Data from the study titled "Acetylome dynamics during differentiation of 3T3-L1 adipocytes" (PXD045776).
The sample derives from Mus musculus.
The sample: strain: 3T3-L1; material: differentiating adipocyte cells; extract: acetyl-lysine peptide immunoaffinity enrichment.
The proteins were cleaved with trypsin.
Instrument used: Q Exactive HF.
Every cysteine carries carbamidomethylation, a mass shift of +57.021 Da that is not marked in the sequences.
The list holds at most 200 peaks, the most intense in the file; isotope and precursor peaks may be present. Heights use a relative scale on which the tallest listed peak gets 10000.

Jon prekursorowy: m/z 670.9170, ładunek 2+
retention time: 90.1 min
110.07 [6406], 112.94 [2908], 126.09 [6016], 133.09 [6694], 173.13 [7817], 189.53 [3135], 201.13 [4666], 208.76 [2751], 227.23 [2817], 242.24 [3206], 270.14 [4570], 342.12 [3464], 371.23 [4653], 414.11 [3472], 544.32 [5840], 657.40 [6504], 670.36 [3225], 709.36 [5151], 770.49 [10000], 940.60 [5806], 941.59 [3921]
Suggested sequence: SLSLK[Acetyl]LIQQLR
Estimated confidence: 0.99
Mods: acetylation on K5 | Elemental formula: C60H109N17O17 | Calculated mass: 1339.8187 Da | Measured neutral mass: 1339.819 Da
Labelled peaks:
| m/z | ion |
|---|---|
| 126.09 | Imm-K(ac)-NH3 |
| 173.13 | a2 |
| 201.13 | b2 |
| 270.14 | b3-H2O |
| 371.23 | internal SLK[Acetyl] |
| 544.32 | y4 |
| 657.40 | y5 |
| 770.49 | y6 |
| 940.60 | y7 |
| 941.59 | y7 isotope |